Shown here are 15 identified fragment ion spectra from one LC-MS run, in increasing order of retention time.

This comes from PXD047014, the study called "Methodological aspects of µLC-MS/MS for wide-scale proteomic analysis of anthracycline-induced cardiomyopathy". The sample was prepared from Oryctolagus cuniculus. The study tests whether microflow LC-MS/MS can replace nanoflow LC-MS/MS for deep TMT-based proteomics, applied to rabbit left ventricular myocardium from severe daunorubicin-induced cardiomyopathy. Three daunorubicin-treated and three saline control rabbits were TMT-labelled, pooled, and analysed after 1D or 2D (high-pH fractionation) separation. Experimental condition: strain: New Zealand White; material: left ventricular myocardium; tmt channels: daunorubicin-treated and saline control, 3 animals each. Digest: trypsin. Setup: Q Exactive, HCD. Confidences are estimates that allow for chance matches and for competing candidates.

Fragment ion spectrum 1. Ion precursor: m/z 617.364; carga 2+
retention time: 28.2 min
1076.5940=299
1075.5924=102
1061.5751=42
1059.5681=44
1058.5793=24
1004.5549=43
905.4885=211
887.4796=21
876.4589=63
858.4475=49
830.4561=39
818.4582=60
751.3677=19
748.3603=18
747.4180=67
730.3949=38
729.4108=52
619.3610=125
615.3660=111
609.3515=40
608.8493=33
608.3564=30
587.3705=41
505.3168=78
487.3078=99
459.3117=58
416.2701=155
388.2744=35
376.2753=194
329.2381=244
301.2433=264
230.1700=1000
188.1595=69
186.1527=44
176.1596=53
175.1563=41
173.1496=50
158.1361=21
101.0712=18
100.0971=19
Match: [+229.1629]-VSAQNEK[+229.1629] (prob. 99%)
Intensity explained: 76%; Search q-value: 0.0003
Peak identities: 230.1700 -> whole tag; 301.2433 -> a1; 329.2381 -> b1; 905.4885 -> y6; 376.2753 -> y1; 416.2701 -> b2; 619.3610 -> y3; 615.3660 -> b4; 487.3078 -> b3; 505.3168 -> y2; 747.4180 -> y4; 818.4582 -> y5; 459.3117 -> a3; 729.4108 -> b5; 858.4475 -> b6; 587.3705 -> a4; 609.3515 -> precursor-17^2 M+1; 830.4561 -> a6; 730.3949 -> y4-17; 388.2744 -> a2; 608.8493 -> precursor-17^2; 608.3564 -> precursor-18^2; 887.4796 -> y6-18; 101.0712 -> Q immonium

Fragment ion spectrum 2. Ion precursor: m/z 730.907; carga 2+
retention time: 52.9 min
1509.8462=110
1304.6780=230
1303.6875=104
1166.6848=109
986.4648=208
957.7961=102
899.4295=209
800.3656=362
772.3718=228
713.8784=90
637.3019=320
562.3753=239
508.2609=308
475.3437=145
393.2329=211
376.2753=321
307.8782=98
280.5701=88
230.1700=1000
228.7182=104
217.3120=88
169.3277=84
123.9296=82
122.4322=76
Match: [+229.1629]-YDEYVSVK[+229.1629] (prob. 99%)
Intensity explained: 72%; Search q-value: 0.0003
Peak identities: 230.1700 -> whole tag; 800.3656 -> b4; 376.2753 -> y1; 637.3019 -> b3; 508.2609 -> b2; 562.3753 -> y3; 772.3718 -> a4; 393.2329 -> b1; 899.4295 -> b5; 986.4648 -> b6; 475.3437 -> y2

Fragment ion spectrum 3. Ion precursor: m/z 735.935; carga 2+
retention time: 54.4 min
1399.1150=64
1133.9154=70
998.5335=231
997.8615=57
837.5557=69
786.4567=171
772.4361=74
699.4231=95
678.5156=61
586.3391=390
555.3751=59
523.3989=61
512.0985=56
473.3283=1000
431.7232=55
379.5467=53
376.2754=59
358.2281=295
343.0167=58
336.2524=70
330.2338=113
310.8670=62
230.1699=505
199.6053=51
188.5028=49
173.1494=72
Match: [+229.1629]-QLDISPDPK[+229.1629] (prob. 99%)
Intensity explained: 75%; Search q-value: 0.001
Peak identities: 473.3283 -> y2; 230.1699 -> whole tag; 586.3391 -> b3; 358.2281 -> b1; 998.5335 -> b7; 786.4567 -> b5; 330.2338 -> a1; 699.4231 -> b4; 772.4361 -> y5; 376.2754 -> y1

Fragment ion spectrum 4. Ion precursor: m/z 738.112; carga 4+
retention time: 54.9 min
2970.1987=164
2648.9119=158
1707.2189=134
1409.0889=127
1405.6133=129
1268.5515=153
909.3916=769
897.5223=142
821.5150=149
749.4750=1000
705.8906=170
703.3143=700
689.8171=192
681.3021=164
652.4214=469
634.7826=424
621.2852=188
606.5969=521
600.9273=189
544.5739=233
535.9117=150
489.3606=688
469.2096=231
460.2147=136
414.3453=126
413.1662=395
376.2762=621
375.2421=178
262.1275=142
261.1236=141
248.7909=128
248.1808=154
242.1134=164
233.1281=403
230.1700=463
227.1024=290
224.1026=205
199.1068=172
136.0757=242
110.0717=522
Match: [+229.1629]-YC[+45.9877]RPESQEHPEADPGSAAPYLK[+229.1629] (prob. 90%)
Intensity explained: 79%; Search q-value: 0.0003
Peak identities: 749.4750 -> y4; 909.3916 -> b13^2; 703.3143 -> b9^2; 489.3606 -> y2; 376.2762 -> y1; 110.0717 -> H immonium; 606.5969 -> b13^3; 652.4214 -> y3; 230.1700 -> whole tag; 634.7826 -> b8^2; 233.1281 -> internal PY-28; 413.1662 -> internal PEAD; 227.1024 -> internal PE; 136.0757 -> Y immonium; 544.5739 -> b11^3; 469.2096 -> b9^3; 224.1026 -> internal PGS-18; 375.2421 -> y4^2; 199.1068 -> internal PE-28; 242.1134 -> internal PGS; 681.3021 -> b3-17; 1268.5515 -> b8; 261.1236 -> internal PY; 1405.6133 -> b9

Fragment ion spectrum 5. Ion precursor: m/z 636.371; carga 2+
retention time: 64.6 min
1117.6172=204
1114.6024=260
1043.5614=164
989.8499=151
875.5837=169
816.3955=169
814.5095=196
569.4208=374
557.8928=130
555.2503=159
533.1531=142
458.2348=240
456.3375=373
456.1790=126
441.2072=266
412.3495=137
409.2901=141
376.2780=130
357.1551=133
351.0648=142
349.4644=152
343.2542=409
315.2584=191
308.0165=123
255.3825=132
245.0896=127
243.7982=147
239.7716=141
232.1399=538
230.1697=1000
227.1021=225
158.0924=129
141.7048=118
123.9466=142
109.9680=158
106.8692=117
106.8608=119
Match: [+229.1629]-LILMNPEGR (prob. 98%)
Intensity explained: 52%; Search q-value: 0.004
Peak identities: 230.1697 -> whole tag; 232.1399 -> y2; 343.2542 -> b1; 569.4208 -> b3; 456.3375 -> b2; 441.2072 -> y4-17; 458.2348 -> y4; 814.5095 -> b5; 315.2584 -> a1; 816.3955 -> y7; 555.2503 -> y5-17; 158.0924 -> y1-17

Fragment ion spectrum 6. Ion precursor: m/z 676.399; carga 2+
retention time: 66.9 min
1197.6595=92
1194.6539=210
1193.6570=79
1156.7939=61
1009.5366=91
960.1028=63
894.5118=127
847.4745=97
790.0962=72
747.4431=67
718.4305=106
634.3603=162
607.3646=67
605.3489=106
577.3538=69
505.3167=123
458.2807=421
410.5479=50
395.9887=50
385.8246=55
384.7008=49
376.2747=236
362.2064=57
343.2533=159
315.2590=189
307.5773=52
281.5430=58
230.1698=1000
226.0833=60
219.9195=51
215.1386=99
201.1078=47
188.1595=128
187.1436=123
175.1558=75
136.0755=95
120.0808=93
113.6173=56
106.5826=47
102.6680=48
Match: [+229.1629]-IDFIEEK[+229.1629] (prob. 95%); or [+229.1629]-IDFLEEK[+229.1629] (prob. 5%)
Intensity explained: 62%; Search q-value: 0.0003
Peak identities (top candidate): 230.1698 -> whole tag; 458.2807 -> b2; 376.2747 -> y1; 315.2590 -> a1; 634.3603 -> y3; 343.2533 -> b1; 894.5118 -> y5; 505.3167 -> y2; 605.3489 -> b3; 718.4305 -> b4; 847.4745 -> b5; 120.0808 -> F immonium; 1009.5366 -> y6; 577.3538 -> a3; 747.4431 -> y4

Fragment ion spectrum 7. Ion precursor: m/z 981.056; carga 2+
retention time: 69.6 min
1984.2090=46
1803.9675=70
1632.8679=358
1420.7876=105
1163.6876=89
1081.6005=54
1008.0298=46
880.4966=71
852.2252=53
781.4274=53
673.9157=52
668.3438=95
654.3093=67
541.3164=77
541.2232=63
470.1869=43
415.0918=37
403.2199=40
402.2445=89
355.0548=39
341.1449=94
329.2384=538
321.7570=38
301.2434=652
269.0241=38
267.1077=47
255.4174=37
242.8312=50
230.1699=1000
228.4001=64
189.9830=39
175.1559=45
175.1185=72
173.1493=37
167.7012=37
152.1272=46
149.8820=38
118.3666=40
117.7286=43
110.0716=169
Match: [+229.1629]-VPDQEALVVLHENIR (prob. 99%)
Intensity explained: 80%; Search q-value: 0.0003
Peak identities: 230.1699 -> whole tag; 301.2434 -> a1; 329.2384 -> b1; 1632.8679 -> y14; 110.0716 -> H immonium; 1420.7876 -> y12; 668.3438 -> y5; 341.1449 -> internal PDQ; 1163.6876 -> y10; 402.2445 -> y3; 541.3164 -> b3; 175.1185 -> y1; 880.4966 -> y7; 654.3093 -> internal PDQEAL; 541.2232 -> internal PDQEA; 1081.6005 -> b8; 781.4274 -> y6; 267.1077 -> internal HE; 470.1869 -> internal PDQE

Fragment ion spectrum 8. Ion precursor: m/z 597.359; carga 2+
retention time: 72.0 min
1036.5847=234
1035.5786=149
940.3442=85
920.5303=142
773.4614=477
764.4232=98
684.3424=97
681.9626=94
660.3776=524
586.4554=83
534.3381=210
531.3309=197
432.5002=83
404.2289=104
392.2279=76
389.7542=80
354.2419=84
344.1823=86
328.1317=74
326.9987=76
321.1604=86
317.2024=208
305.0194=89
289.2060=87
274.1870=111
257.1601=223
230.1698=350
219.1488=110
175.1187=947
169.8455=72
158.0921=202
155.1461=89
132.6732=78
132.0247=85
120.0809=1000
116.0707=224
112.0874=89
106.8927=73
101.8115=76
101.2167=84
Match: [+229.1629]-SLTELFVR (prob. 99%)
Intensity explained: 69%; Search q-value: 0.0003
Peak identities: 120.0809 -> F immonium; 175.1187 -> y1; 660.3776 -> b4; 773.4614 -> b5; 230.1698 -> whole tag; 257.1601 -> y2-17; 534.3381 -> y4; 317.2024 -> b1; 158.0921 -> y1-17; 531.3309 -> b3; 920.5303 -> b6; 274.1870 -> y2; 404.2289 -> y3-17; 764.4232 -> y6; 112.0874 -> R-17 immonium; 289.2060 -> a1; 344.1823 -> internal LTE

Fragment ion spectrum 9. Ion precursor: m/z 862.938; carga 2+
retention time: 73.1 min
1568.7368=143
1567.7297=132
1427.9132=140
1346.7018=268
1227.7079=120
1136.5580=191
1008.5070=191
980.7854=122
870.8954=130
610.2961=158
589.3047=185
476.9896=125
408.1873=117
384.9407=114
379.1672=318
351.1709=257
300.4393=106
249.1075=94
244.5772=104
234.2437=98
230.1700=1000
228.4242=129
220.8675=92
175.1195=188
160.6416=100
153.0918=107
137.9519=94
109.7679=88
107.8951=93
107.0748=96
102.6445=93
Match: [+229.1629]-C[+45.9877]PIQGLVEGQSYR (prob. 90%)
Intensity explained: 55%; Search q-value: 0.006
Peak identities: 230.1700 -> whole tag; 379.1672 -> b1; 1346.7018 -> y12; 351.1709 -> a1; 1136.5580 -> y10; 1008.5070 -> y9; 175.1195 -> y1; 589.3047 -> b3; 610.2961 -> y5; 408.1873 -> y3-17

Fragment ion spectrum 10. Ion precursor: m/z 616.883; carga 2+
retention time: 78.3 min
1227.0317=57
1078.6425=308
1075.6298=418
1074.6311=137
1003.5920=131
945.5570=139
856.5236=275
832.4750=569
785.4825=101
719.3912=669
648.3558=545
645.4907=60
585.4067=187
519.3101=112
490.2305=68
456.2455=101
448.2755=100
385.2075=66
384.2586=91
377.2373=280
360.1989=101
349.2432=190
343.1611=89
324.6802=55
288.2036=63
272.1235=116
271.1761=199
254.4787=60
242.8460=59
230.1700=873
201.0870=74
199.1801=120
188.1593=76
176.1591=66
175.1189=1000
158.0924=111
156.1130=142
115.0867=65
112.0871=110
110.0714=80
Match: [+229.1629]-FAAEALLLR (prob. 99%)
Intensity explained: 74%; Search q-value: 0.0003
Peak identities: 175.1189 -> y1; 230.1700 -> whole tag; 719.3912 -> b5; 832.4750 -> b6; 648.3558 -> b4; 377.2373 -> b1; 856.5236 -> y8; 271.1761 -> y2-17; 349.2432 -> a1; 585.4067 -> y5; 945.5570 -> b7; 272.1235 -> internal AAE; 519.3101 -> b3; 158.0924 -> y1-17; 112.0871 -> R-17 immonium; 785.4825 -> y7; 448.2755 -> b2; 384.2586 -> y3-17; 343.1611 -> internal AAEA; 201.0870 -> internal AE; 385.2075 -> internal AEAL; 288.2036 -> y2

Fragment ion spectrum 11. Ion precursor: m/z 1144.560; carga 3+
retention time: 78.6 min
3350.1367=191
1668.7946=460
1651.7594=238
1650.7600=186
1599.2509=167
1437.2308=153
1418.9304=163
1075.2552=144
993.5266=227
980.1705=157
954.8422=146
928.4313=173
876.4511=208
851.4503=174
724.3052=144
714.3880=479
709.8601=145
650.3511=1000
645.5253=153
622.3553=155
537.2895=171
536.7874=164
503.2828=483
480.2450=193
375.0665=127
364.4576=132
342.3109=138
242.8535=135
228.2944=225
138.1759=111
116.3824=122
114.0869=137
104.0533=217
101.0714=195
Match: [+229.1629]-AAMFPETLDEGMQIPSTQFDAAHPTNVQR (prob. 90%)
Intensity explained: 54%; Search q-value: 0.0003
Peak identities: 650.3511 -> b4; 503.2828 -> b3; 714.3880 -> y6; 1668.7946 -> y15; 1651.7594 -> y15-17; 993.5266 -> y9; 104.0533 -> M immonium; 876.4511 -> b6; 101.0714 -> Q immonium; 1650.7600 -> b13; 851.4503 -> y7; 622.3553 -> a4

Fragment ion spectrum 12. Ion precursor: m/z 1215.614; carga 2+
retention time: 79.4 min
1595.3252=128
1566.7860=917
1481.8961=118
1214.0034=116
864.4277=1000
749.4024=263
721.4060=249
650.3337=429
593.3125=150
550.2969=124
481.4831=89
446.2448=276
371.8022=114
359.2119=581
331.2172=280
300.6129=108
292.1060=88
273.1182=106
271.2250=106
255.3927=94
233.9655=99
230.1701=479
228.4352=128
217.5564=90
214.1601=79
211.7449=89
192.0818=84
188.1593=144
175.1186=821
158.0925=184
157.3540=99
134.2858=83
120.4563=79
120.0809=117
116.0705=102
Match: [+229.1629]-ESFGVDPVTSQNVQYFLDR (prob. 90%)
Intensity explained: 75%; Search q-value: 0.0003
Peak identities: 864.4277 -> b6; 1566.7860 -> y13; 175.1186 -> y1; 359.2119 -> b1; 230.1701 -> whole tag; 650.3337 -> b4; 331.2172 -> a1; 446.2448 -> b2; 749.4024 -> b5; 721.4060 -> a5; 158.0925 -> y1-17; 593.3125 -> b3; 550.2969 -> y4; 120.0809 -> F immonium; 273.1182 -> y2-17

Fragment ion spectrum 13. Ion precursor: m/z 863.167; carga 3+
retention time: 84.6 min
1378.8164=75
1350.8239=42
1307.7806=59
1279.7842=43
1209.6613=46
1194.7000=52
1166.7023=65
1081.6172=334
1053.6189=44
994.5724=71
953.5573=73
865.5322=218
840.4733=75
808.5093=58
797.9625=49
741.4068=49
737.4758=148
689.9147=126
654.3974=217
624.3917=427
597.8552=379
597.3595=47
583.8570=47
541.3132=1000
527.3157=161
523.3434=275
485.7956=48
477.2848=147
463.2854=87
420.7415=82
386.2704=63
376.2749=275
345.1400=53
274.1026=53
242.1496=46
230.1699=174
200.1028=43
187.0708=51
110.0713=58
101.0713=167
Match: [+229.1629]-RPEEVIQILAQSEGAITFK[+229.1629] (prob. 95%)
Intensity explained: 91%; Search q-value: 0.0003
Peak identities: 541.3132 -> b7^2; 624.3917 -> y3; 597.8552 -> b8^2; 1081.6172 -> b7; 376.2749 -> y1; 523.3434 -> y2; 865.5322 -> y6; 654.3974 -> b9^2; 230.1699 -> whole tag; 101.0713 -> Q immonium; 737.4758 -> y4; 477.2848 -> b6^2; 689.9147 -> b10^2; 420.7415 -> b5^2; 840.4733 -> b5; 1378.8164 -> b10; 953.5573 -> b6; 994.5724 -> y7; 1166.7023 -> a8; 386.2704 -> b1; 1307.7806 -> b9; 808.5093 -> y5; 274.1026 -> internal SEG; 345.1400 -> internal QSE; 1194.7000 -> b8; 187.0708 -> internal EG; 741.4068 -> b4; 1209.6613 -> y9; 242.1496 -> internal IQ; 1053.6189 -> a7; 200.1028 -> internal AQ; 1279.7842 -> a9; 1350.8239 -> a10

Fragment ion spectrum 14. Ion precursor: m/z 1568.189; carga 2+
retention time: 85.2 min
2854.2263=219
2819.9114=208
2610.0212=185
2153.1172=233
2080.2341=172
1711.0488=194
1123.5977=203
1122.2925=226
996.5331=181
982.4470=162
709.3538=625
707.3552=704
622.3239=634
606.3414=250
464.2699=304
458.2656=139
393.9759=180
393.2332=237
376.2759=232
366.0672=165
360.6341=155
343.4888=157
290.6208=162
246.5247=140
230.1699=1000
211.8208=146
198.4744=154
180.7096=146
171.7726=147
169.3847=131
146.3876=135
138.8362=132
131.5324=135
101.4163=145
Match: [+229.1629]-YAQDFGLVEEDC[+45.9877]FPYTGTDSPC[+45.9877]K[+229.1629] (prob. 90%)
Intensity explained: 49%; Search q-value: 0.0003
Peak identities: 230.1699 -> whole tag; 707.3552 -> b4; 622.3239 -> y3; 709.3538 -> y4; 464.2699 -> b2; 393.2332 -> b1; 376.2759 -> y1; 1123.5977 -> b8; 982.4470 -> y7

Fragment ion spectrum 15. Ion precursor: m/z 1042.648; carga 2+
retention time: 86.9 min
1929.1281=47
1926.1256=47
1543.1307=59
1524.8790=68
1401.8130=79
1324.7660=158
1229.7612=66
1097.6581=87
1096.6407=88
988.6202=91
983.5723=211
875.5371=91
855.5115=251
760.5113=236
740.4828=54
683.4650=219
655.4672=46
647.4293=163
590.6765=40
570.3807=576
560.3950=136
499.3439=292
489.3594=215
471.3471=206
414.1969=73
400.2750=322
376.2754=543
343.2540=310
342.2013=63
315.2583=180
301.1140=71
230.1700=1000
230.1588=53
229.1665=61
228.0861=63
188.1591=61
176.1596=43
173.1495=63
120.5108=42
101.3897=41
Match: [+229.1629]-IGVAIGDQILDLSAIK[+229.1629] (prob. 90%)
Intensity explained: 88%; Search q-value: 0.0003
Peak identities: 230.1700 -> whole tag; 570.3807 -> b4; 376.2754 -> y1; 400.2750 -> b2; 343.2540 -> b1; 499.3439 -> b3; 855.5115 -> b7; 760.5113 -> y5; 683.4650 -> b5; 489.3594 -> y2; 983.5723 -> b8; 471.3471 -> a3; 315.2583 -> a1; 647.4293 -> y4; 1324.7660 -> b11; 560.3950 -> y3; 988.6202 -> y7; 875.5371 -> y6; 1401.8130 -> y11; 414.1969 -> internal IGDQ; 301.1140 -> internal GDQ; 1524.8790 -> b13; 1229.7612 -> y9; 342.2013 -> internal ILD; 740.4828 -> b6; 655.4672 -> a5